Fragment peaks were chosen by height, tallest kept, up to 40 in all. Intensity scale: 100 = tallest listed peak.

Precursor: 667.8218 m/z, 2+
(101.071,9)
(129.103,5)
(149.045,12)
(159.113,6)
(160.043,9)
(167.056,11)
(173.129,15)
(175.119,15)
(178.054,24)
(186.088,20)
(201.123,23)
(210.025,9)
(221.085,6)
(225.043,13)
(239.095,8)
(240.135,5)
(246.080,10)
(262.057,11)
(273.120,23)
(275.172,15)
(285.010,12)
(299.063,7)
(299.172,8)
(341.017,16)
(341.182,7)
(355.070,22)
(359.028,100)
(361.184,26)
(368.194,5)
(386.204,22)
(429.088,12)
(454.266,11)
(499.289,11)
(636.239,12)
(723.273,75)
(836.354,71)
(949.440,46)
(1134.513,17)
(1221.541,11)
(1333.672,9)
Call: LSGQLLSC(cam)DGER, 0.99
Modifications: carbamidomethylation on C8
Calculated mass: 1333.6296 Da
Share of listed intensity explained: 56%
Bond coverage: 8 of 11
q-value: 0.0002
Precursor neutral mass: 1333.629 Da
Order not fixed by the main ion series: G3-Q4, C8-D9, G10-E11
Matched peaks:
mz,ion
723.273,y6
836.354,y7
949.440,y8
361.184,y3
201.123,b2
273.120,internal SGQ
386.204,b4
186.088,internal GQ
1134.513,y10
173.129,a2
175.119,y1
636.239,y5
1221.541,y11
499.289,b5
101.071,imm. Q
299.172,internal GQL
368.194,b4-H2O
240.135,b3-H2O

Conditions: The peptides come from proteins digested with trypsin. Data were collected on Orbitrap Fusion. Multiply charged fragments may be listed at their singly charged m/z, since the data were charge-deconvoluted.